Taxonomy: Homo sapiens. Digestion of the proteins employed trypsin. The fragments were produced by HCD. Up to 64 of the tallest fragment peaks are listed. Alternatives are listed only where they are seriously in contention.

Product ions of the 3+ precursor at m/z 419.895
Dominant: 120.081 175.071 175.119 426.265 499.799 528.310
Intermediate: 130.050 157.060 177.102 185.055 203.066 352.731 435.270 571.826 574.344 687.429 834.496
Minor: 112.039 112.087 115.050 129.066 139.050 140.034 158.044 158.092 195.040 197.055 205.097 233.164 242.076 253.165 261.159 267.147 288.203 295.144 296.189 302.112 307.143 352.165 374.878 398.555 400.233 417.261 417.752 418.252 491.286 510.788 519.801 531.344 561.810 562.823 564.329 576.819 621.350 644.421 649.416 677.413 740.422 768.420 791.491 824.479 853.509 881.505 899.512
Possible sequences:
1) DSGFFLRFIR: secure, 99%
Mods: none; Chemical formula: C60H88N16O14; Calculated mass: 1256.6666 Da; Explained intensity: 79%
Labelled peaks: {"y1+": 175.119, "y2+": 288.203, "y3+": 435.270, "y4++": 296.189, "y5++": 352.731, "y6++": 426.265, "y7++": 499.799, "y8++": 528.310, "y9++": 571.826, "b2+": 203.066, "y1-NH3+": 158.092, "y3-H2O+": 417.261, "y4-NH3+": 574.344, "y5-NH3+": 687.429, "y6-NH3+": 834.496, "y6-NH3++": 417.752, "y7-NH3++": 491.286, "y8-NH3++": 519.801, "y9-H2O++": 562.823, "b2-H2O+": 185.055, "b3-H2O+": 242.076, "a2+": 175.071, "int(GF-CO)": 177.102, "int(GF)": 205.097, "int(FL-CO)": 233.164, "int(FL)": 261.159, "int(FF-CO)": 267.147, "int(FF)": 295.144, "int(GFF)": 352.165, "int(FFLR)": 564.329, "immonium R-NH3": 112.087, "immonium F": 120.081, "y6-NH3++ iso1": 418.252}